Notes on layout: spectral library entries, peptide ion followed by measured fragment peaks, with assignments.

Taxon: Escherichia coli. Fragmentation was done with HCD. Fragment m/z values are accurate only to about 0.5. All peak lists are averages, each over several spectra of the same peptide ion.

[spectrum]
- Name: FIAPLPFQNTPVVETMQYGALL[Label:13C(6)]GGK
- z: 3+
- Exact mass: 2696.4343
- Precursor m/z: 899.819
Product m/z	Height	assignment
210.27	18
233.16	58	a2+
261.21	69	y3+ or b2+
267.15	53
330.26	17
332.26	37	b3+
355.24	15
373.18	30
380.26	50	y4+
429.40	23	b4+
468.34	30
487.23	19
493.42	32	y5+
498.48	45
499.32	17
510.33	19
514.33	24	a5+
542.36	39	b5+
543.47	23
564.43	19	y6+
570.40	23
571.34	15
583.07	16
588.34	28
589.20	16
621.40	86	y7+
622.34	28	y7+ 13C
645.47	25
646.41	26
652.30	19
713.38	17	b13++
758.50	20	a7+
759.50	16
783.34	15
784.47	100	y8+
785.56	36	y8+ 13C
786.51	17
798.47	19
799.45	19
869.52	23
883.46	19	y17-H2O++
886.58	31	a8+
887.60	19
888.48	19
894.47	18
895.52	42	y9-NH3+
912.55	64	y9+
913.54	22	y9+ 13C
994.57	30
995.59	21
1043.60	47	y10+
1044.70	16	y10+ 13C
1114.62	18
1129.62	36	b10+
1130.61	25	b10+ 13C
1144.66	53	y11+
1145.63	24	y11+ 13C
1256.66	18	y12-NH3+
1273.67	41	y12+
1274.69	29	y12+ 13C
1325.73	24	b12+
1326.86	22	b12+ 13C
1372.78	34	y13+
1447.81	17
ID confidence: secure, 99%